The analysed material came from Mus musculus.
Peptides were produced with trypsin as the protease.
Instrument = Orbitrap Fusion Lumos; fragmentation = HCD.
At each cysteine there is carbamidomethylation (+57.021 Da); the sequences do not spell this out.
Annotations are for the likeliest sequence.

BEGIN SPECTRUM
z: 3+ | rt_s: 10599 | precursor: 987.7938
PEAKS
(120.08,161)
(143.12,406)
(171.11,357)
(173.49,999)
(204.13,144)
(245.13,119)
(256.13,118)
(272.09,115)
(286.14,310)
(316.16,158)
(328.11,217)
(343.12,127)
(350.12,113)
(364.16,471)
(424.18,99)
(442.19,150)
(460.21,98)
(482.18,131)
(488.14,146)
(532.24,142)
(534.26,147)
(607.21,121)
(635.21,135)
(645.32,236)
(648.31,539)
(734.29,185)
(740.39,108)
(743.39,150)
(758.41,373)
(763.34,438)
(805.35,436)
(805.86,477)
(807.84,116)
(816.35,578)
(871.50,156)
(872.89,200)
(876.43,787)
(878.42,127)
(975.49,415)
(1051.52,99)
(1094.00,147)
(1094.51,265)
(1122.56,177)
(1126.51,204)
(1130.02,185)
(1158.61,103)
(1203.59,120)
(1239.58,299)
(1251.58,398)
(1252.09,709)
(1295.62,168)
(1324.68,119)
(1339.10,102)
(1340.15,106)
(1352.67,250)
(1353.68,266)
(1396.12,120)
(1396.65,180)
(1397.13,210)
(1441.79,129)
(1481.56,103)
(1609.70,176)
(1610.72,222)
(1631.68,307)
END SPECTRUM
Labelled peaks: y2+ = 204.13 | y3+ = 364.16 | y5+ = 534.26 | y6+ = 648.31 | y7+ = 763.34 | y8+ = 876.43 | y9+ = 975.49 | y10+ = 1122.56 | y14+ = 1609.70 | y14++ = 805.35 | y19++ = 1094.00 | y22++ = 1251.58 | y25++ = 1396.12 | b2+ = 171.11 | b3+ = 286.14 | b5+ = 460.21 | b11+ = 1126.51 | b12+ = 1239.58 | b13+ = 1352.67 | b5-H2O+ = 442.19 | a2+ = 143.12 | a13+ = 1324.68 | int PF = 245.13 | int PFA = 316.16 | int PDD = 328.11 | int PDDC = 488.14 | int PDDCF = 635.21 | imm(F) = 120.08 | y14++ 13C = 805.86 | y22++ 13C = 1252.09 | b13+ 13C = 1353.68 | y14+ 13C = 1610.72
Leading candidate: VADSSPFASELLIPDDCFVLDNGLCGK plus a sodium ion in place of a proton (+21.982 Da), site not determined, 0.90
Neutral mass: 2960.360 Da